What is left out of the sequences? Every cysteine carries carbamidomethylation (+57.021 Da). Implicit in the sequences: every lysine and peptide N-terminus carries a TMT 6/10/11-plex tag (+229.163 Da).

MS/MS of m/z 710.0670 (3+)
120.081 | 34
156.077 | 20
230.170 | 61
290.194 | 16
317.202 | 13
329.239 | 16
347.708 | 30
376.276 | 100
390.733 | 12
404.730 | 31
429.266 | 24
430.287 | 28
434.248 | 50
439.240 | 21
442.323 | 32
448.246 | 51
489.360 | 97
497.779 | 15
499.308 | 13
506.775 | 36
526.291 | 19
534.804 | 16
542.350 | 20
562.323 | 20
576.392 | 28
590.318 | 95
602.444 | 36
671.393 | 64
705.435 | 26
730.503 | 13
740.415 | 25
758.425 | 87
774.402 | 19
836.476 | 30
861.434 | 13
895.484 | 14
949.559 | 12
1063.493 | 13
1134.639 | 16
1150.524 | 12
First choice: AQLESHVGQLMESLK (confidence 99%)
Elemental formula: C87[13C]8H160N22[15N]2O28S; Error: +1.3 ppm; Backbone bonds with an ion: 13 of 14; Stretches of unproven order: A1-Q2
Assigned peaks:
120.081 | 34 n/a
156.077 | 20 n/a
230.170 | 61 intact tag
290.194 | 16 n/a
317.202 | 13 n/a
329.239 | 16 n/a
347.708 | 30 n/a
376.276 | 100 y1
390.733 | 12 n/a
404.730 | 31 n/a
429.266 | 24 b2
430.287 | 28 n/a
434.248 | 50 n/a
439.240 | 21 b6-H2O^2+
442.323 | 32 n/a
448.246 | 51 b6^2+
489.360 | 97 y2
497.779 | 15 b7^2+
499.308 | 13 n/a
506.775 | 36 n/a
526.291 | 19 b8^2+
534.804 | 16 n/a
542.350 | 20 b3
562.323 | 20 n/a
576.392 | 28 y3
590.318 | 95 b9^2+
602.444 | 36 n/a
671.393 | 64 b4
705.435 | 26 y4
730.503 | 13 n/a
740.415 | 25 b5-H2O
758.425 | 87 b5
774.402 | 19 n/a
836.476 | 30 y5
861.434 | 13 n/a
895.484 | 14 b6
949.559 | 12 y6
1063.493 | 13 n/a
1134.639 | 16 y8
1150.524 | 12 n/a

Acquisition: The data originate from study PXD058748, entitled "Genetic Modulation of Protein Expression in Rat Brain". The analysed material came from Rattus norvegicus. Recorded for this sample: material: whole brain. Protease used: trypsin. The instrument was Orbitrap Fusion, and the fragmentation method was HCD.